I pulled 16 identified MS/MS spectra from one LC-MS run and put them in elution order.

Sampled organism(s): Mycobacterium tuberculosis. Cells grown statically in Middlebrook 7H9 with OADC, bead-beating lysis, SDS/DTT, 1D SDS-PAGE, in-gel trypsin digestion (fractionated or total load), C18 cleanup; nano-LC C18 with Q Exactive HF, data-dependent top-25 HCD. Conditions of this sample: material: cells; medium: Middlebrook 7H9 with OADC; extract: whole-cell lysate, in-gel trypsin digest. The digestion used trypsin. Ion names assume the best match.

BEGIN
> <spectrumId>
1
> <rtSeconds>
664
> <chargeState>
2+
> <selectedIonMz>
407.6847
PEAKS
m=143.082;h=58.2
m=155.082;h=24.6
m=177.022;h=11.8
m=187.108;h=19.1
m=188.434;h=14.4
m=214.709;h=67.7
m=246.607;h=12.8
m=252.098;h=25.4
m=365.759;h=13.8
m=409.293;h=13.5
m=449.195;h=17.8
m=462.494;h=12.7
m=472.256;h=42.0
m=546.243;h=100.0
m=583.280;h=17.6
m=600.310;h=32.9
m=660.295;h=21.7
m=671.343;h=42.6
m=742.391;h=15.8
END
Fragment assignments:
* 449.195 = y4
* 546.243 = y5
* 660.295 = y6
* 155.082 = b2
* 252.098 = b3-NH3
Rank 1: GPNPGC[Carbamidomethyl]GR
Chance of being right: 90%
Chemical formula: C31H51N13O11S; Theoretical neutral mass: 813.3552 Da; Explained intensity: 34%; Cleavages seen: 3 of 7; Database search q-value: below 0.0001

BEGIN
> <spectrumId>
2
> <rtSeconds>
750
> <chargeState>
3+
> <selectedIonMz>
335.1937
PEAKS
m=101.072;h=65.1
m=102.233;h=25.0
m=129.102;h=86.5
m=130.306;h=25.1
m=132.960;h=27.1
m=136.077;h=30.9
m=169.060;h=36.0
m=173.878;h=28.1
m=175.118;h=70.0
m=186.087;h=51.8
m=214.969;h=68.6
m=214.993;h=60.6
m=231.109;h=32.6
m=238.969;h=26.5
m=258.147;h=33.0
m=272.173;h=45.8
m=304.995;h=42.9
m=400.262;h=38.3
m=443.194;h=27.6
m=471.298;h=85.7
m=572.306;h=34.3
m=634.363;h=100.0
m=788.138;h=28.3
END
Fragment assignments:
* 175.118 = y1
* 272.173 = y2
* 400.262 = y3
* 471.298 = y4
* 634.363 = y5
* 136.077 = imm. Y
Rank 1: IAGQYAKPR
Chance of being right: 99%
Chemical formula: C45H74N14O12; Theoretical neutral mass: 1002.5611 Da; Explained intensity: 35%; Cleavages seen: 5 of 8; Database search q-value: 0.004

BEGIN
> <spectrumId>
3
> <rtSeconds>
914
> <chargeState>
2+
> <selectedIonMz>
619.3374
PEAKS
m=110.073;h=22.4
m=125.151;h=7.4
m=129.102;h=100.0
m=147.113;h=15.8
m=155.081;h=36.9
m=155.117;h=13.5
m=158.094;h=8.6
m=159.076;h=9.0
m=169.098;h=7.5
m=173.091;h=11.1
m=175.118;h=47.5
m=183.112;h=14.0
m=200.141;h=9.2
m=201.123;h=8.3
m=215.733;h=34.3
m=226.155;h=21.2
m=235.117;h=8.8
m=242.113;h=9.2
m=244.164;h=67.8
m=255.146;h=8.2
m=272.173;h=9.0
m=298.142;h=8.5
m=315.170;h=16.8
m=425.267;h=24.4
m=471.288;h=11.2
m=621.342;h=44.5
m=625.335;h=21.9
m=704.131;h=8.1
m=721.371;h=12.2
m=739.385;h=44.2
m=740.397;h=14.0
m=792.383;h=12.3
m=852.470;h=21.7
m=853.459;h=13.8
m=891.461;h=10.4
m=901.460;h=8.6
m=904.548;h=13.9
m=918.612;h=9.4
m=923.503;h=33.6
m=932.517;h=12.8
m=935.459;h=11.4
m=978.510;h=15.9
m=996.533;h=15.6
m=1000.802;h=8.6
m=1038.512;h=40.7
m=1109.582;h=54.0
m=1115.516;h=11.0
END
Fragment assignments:
* 175.118 = y1
* 425.267 = y3
* 625.335 = y5
* 739.385 = y6
* 852.470 = y7
* 923.503 = y8
* 1109.582 = y10
* 200.141 = b2
* 315.170 = b3
* 158.094 = y1-NH3
* 721.371 = y6-H2O
* 183.112 = b2-NH3
* 298.142 = b3-NH3
* 110.073 = imm. H
Rank 1: KADALNAEHIR
Chance of being right: 99%
Chemical formula: C52H88N18O17; Theoretical neutral mass: 1236.6575 Da; Explained intensity: 35%; Cleavages seen: 8 of 10; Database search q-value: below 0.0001

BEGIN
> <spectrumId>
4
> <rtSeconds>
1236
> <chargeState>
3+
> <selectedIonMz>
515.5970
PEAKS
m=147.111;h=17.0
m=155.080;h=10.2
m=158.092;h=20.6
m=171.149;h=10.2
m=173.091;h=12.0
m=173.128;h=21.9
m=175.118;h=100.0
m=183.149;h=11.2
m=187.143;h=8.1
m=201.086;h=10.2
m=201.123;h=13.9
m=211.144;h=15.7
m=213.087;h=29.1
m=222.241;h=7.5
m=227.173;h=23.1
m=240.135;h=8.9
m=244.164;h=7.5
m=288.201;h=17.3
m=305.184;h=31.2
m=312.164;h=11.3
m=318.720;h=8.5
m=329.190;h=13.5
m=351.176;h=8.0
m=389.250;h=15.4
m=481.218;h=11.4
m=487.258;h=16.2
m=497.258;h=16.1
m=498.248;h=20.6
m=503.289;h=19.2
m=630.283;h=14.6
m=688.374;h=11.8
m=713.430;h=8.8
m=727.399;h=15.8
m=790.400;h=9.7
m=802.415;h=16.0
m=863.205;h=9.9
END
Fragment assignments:
* 175.118 = y1
* 288.201 = y2
* 389.250 = y3
* 503.289 = y4
* 688.374 = y6
* 802.415 = y7
* 201.086 = b2
* 630.283 = b6
* 158.092 = y1-NH3
* 173.091 = a2
Rank 1: AEGRDTINGQNTIR
Chance of being right: 99%
Chemical formula: C61H105N23O24; Theoretical neutral mass: 1543.7703 Da; Explained intensity: 39%; Cleavages seen: 8 of 13; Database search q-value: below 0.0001

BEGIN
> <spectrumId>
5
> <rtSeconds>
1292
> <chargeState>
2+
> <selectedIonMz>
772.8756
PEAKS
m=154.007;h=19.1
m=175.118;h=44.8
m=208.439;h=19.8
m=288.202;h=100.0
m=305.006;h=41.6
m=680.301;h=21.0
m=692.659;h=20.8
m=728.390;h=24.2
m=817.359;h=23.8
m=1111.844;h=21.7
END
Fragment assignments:
* 175.118 = y1
* 288.202 = y2
* 728.390 = y6
* 680.301 = b6
* 817.359 = b7
Rank 1: AEEVNHHPDIDIR
Chance of being right: 90%
Chemical formula: C65H101N21O23; Theoretical neutral mass: 1543.7379 Da; Explained intensity: 63%; Cleavages seen: 4 of 12; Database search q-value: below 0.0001

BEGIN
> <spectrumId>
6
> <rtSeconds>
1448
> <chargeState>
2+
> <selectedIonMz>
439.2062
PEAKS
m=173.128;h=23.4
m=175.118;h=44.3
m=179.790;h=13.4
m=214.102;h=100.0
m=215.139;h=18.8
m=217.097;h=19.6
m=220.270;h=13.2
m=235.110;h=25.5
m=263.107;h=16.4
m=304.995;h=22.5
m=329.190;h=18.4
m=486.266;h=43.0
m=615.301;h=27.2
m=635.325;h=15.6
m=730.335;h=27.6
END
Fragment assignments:
* 175.118 = y1
* 486.266 = y4
* 615.301 = y5
* 730.335 = y6
* 263.107 = b2
* 235.110 = a2
Rank 1: FDEPVDR
Chance of being right: 99%
Chemical formula: C38H56N10O14; Theoretical neutral mass: 876.3977 Da; Explained intensity: 43%; Cleavages seen: 4 of 6; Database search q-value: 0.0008

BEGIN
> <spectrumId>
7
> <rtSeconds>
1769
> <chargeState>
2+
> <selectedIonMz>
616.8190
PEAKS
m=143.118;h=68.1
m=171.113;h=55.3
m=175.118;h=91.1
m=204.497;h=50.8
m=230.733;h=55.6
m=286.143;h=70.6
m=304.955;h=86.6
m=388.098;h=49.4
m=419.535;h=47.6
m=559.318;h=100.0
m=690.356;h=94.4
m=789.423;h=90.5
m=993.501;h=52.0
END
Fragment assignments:
* 175.118 = y1
* 559.318 = y5
* 690.356 = y6
* 789.423 = y7
* 171.113 = b2
* 286.143 = b3
* 143.118 = a2
Rank 1: VADASVMPSTVR
Chance of being right: 99%
Chemical formula: C51H89N15O18S; Theoretical neutral mass: 1231.6231 Da; Explained intensity: 63%; Cleavages seen: 6 of 11; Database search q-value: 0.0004

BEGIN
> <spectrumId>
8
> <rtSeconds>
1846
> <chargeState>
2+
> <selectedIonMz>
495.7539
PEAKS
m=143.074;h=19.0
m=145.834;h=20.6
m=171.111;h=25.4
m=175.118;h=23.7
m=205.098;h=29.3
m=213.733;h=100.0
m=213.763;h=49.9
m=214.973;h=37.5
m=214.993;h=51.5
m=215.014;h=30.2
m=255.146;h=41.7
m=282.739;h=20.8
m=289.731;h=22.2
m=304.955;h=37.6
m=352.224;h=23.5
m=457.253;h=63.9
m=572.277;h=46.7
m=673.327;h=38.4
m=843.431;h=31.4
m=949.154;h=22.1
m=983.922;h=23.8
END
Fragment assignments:
* 175.118 = y1
* 457.253 = y4
* 572.277 = y5
* 673.327 = y6
* 843.431 = y8
* 205.098 = b2
* 255.146 = y2-NH3
Rank 1: FGLTDGQPR
Chance of being right: 99%
Chemical formula: C43H67N13O14; Theoretical neutral mass: 989.4930 Da; Explained intensity: 36%; Cleavages seen: 6 of 8; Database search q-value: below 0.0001

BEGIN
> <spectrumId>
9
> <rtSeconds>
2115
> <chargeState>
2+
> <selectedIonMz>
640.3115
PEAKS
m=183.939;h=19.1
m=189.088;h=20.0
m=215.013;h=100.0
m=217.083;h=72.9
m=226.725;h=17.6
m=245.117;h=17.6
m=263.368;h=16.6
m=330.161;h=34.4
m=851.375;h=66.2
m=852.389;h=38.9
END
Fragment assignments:
* 851.375 = y8
* 217.083 = b2
* 330.161 = b3
* 189.088 = a2
Rank 1: TDLVGGDQAFEK
Chance of being right: 90%
Chemical formula: C55H86N14O21; Theoretical neutral mass: 1278.6092 Da; Explained intensity: 48%; Cleavages seen: 3 of 11; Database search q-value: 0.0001

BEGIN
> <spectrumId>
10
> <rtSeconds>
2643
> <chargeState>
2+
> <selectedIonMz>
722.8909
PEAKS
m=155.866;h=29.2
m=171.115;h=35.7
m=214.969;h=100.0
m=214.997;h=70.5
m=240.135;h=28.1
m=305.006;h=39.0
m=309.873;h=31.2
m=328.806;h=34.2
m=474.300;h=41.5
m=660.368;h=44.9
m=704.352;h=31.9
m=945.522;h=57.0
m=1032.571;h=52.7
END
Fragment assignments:
* 474.300 = y4
* 660.368 = y6
* 945.522 = y9
* 1032.571 = y10
* 171.115 = b2
Rank 1: LGNQSTALADVSIR
Chance of being right: 90%
Chemical formula: C60H105N19O22; Theoretical neutral mass: 1443.7682 Da; Explained intensity: 39%; Cleavages seen: 5 of 13; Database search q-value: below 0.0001

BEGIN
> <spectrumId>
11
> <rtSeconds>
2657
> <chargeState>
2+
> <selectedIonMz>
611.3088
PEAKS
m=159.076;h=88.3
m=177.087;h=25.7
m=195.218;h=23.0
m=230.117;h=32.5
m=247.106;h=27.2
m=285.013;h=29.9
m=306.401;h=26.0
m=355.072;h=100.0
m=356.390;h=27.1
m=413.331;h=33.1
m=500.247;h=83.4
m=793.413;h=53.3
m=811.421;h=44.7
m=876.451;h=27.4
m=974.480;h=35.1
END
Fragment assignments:
* 177.087 = y2
* 500.247 = b4
* 811.421 = b7
* 974.480 = b8
* 159.076 = y2-H2O
* 230.117 = y3-H2O
* 793.413 = b7-H2O
Rank 1: VREDPLTYAGT
Chance of being right: 90%
Chemical formula: C53H84N14O19; Theoretical neutral mass: 1220.6037 Da; Explained intensity: 55%; Cleavages seen: 4 of 10; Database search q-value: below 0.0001

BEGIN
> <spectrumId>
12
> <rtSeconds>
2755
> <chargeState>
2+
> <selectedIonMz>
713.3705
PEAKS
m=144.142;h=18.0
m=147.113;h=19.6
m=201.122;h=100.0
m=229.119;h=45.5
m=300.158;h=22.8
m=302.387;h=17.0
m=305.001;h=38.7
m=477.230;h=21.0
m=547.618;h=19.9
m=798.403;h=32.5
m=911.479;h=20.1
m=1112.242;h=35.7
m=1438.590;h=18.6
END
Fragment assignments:
* 147.113 = y1
* 477.230 = y5
* 798.403 = y8
* 911.479 = y9
* 229.119 = b2
* 300.158 = b3
* 201.122 = a2
Rank 1: DIASQIHAISGADK
Chance of being right: 90%
Chemical formula: C60H100N18O22; Theoretical neutral mass: 1424.7260 Da; Explained intensity: 64%; Cleavages seen: 6 of 13; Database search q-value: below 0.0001

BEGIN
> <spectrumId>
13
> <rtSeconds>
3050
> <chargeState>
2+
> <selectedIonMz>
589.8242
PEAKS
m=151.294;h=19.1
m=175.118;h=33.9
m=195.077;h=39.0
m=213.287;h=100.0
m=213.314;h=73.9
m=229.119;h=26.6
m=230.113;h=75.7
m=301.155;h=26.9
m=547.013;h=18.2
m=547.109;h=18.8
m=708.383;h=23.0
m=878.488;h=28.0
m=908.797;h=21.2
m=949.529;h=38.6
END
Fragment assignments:
* 708.383 = y6
* 878.488 = y8
* 949.529 = y9
* 230.113 = b2
* 301.155 = b3
Rank 1: TQAAVFATELK
Chance of being right: 90%
Chemical formula: C53H87N13O17; Theoretical neutral mass: 1177.6343 Da; Explained intensity: 35%; Cleavages seen: 3 of 10; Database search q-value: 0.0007

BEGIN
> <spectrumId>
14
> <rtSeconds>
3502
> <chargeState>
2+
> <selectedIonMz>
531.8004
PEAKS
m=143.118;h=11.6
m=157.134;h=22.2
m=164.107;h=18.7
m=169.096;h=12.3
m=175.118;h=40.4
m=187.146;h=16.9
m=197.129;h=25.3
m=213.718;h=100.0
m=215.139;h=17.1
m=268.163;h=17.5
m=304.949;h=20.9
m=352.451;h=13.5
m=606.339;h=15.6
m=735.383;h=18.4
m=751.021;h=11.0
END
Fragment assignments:
* 175.118 = y1
* 606.339 = y6
* 735.383 = y7
* 215.139 = b2
* 197.129 = b2-H2O
* 187.146 = a2
Rank 1: LTIEFLGGGR
Chance of being right: 90%
Chemical formula: C48H79N13O14; Theoretical neutral mass: 1061.5869 Da; Explained intensity: 37%; Cleavages seen: 4 of 9; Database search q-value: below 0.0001

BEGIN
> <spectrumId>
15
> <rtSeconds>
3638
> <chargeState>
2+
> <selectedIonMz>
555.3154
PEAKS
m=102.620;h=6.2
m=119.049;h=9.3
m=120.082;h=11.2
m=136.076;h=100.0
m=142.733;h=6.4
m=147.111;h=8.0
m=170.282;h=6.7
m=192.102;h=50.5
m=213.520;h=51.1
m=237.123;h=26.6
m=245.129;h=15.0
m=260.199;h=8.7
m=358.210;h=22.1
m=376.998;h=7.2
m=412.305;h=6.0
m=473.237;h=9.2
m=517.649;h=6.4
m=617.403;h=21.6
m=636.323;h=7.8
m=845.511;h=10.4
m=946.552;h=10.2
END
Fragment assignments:
* 147.111 = y1
* 260.199 = y2
* 617.403 = y5
* 845.511 = y7
* 946.552 = y8
* 237.123 = a2
* 245.129 = internal-PF
* 358.210 = internal-LPF
* 473.237 = internal-DLPF
* 120.082 = imm. F
* 136.076 = imm. Y
Rank 1: YTDLPFLIK
Chance of being right: 99%
Chemical formula: C55H84N10O14; Theoretical neutral mass: 1108.6168 Da; Explained intensity: 61%; Cleavages seen: 5 of 8; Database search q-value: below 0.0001

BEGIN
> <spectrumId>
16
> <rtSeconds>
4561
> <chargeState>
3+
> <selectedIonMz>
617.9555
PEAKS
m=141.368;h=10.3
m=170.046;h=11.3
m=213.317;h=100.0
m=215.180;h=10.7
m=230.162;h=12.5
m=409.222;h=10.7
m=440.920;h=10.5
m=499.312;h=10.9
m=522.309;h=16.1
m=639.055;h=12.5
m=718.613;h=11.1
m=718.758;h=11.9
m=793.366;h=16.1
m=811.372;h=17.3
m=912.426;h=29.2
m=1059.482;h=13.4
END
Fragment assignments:
* 409.222 = y3
* 522.309 = y4
* 811.372 = y6
* 912.426 = y7
* 1059.482 = y8
* 793.366 = b8
Rank 1: MHGPAEVAFTC[Carbamidomethyl]ELFSR
Chance of being right: 90%
Chemical formula: C81H122N22O24S2; Theoretical neutral mass: 1850.8444 Da; Explained intensity: 34%; Cleavages seen: 5 of 15; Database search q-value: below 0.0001